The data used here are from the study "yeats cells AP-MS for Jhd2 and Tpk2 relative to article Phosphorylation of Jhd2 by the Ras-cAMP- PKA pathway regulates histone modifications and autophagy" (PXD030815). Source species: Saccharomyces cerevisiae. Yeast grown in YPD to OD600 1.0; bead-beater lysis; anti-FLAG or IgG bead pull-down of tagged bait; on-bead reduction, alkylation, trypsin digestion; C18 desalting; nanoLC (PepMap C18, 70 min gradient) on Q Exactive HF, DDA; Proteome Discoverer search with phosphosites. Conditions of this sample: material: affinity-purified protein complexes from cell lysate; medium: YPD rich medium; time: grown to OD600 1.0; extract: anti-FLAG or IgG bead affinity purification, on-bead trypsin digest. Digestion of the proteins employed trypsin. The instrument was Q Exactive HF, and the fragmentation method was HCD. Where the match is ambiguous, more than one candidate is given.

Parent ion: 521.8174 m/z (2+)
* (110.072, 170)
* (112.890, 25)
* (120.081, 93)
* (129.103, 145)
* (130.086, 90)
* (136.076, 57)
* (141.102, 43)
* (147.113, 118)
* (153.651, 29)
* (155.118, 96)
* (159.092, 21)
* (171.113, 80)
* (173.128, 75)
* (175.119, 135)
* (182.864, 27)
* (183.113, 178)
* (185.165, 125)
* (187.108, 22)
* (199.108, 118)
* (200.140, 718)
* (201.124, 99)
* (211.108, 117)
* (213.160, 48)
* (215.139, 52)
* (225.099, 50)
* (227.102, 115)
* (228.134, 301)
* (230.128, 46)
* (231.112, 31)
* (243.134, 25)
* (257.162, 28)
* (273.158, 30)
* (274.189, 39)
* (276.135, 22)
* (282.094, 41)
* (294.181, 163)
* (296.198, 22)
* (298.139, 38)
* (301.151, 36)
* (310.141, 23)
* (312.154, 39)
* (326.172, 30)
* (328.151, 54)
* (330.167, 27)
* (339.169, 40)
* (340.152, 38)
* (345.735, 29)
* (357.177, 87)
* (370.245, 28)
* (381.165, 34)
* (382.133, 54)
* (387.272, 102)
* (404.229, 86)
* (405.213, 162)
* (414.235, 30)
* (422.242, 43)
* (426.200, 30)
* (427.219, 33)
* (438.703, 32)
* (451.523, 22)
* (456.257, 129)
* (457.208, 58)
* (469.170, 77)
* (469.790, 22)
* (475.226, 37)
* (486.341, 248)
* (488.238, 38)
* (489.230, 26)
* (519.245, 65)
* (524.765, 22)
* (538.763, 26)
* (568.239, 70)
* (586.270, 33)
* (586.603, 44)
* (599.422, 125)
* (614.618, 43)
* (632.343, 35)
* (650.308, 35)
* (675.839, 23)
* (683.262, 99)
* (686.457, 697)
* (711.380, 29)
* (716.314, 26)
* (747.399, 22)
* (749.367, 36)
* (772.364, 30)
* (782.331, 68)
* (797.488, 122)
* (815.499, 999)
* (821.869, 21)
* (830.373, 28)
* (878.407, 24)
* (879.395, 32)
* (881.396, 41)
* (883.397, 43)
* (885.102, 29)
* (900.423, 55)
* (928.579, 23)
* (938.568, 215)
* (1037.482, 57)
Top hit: NLESIVLVR - 99%
Molecular formula: C46H83N13O14
Error: +1.9 ppm
Intensity explained: 53%
Cleavages seen: 8 of 8
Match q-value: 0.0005
Protein's organism: Saccharomyces cerevisiae
Peptide ends: one end was not made by the enzyme
Fragment annotation: y7+ = 815.499, a2+ = 200.140, y6+ = 686.457, b2+ = 228.134, y4+ = 486.341, SI-H2O internal = 183.113, y1+ = 175.119, y5+ = 599.422, IV-CO internal = 185.165, y7-H2O+ = 797.488, b2-NH3+ = 211.108, y3+ = 387.272, SI internal = 201.124, b3+ = 357.177, SI-CO internal = 173.128, LE-CO internal = 215.139, IV internal = 213.160, b3-H2O+ = 339.169, LES-H2O internal = 312.154, y2+ = 274.189, b3-NH3+ = 340.152, b4-H2O+ = 426.200, y2-NH3+ = 257.162, y3-NH3+ = 370.245, LES internal = 330.167, LE internal = 243.134, y8+ = 928.579